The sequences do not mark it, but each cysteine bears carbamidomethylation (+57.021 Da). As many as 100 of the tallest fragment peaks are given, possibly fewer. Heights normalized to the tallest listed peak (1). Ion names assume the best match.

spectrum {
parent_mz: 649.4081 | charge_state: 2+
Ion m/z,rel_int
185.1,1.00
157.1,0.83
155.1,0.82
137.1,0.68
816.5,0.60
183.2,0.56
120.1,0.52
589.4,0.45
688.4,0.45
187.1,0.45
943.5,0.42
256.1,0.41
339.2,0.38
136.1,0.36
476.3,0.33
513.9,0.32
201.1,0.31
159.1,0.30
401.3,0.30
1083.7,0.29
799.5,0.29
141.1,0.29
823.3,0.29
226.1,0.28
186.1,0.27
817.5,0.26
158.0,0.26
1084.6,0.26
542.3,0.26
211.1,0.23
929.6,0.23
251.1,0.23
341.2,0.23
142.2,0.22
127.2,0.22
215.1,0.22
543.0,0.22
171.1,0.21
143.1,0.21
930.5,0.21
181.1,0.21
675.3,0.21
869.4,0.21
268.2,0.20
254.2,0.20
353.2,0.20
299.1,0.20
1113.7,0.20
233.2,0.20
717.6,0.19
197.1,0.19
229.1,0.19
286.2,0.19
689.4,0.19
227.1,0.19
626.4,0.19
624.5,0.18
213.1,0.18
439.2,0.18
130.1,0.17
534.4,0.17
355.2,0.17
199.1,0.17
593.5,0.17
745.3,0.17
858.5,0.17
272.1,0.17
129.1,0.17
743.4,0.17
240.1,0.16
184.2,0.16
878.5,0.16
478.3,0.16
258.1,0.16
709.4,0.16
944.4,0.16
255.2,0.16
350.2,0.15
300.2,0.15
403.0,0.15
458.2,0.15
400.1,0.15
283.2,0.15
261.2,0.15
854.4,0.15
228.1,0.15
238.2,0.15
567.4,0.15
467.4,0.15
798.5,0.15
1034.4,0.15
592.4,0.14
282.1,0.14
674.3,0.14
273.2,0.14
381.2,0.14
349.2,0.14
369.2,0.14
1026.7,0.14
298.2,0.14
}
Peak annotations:
y1 +K[+8.0142] 155.1
y2 +A 226.1
y3 +L 339.2
y4 +H 476.3
y5 +I 589.4
y6 +V 688.4
y7 +Q 816.5
y8 +I 929.6
y9 +P 1026.7
y9++ 513.9
y10 +G 1083.7
y10++ 542.3
b2 +LT 215.1
b3 +G 272.1
b4 +P 369.2
b7 +IQV 709.4
y1-H2O 137.1
b2-H2O 197.1
b3-H2O 254.2
a2 187.1
a4 341.2
y6 13C 689.4
y7 13C 817.5
Sequence: LTGPIQVIHLAK[+8.0142] (confidence 99%)
Molecular formula: C54[13C]6H104N14[15N]2O15; Calculated monoisotopic mass: 1296.8009 Da; Precursor mass error: +0.6 ppm; Matched intensity: 30%; Source protein: FYN-binding protein 1 (FYB1, O15117); Order not shown by the fragments: L1-T2

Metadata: The sample analysed here came from Homo sapiens. The mass spectrometer used for acquisition was Orbitrap Fusion. Low-resolution MS/MS; allow 0.5 m/z on fragment masses.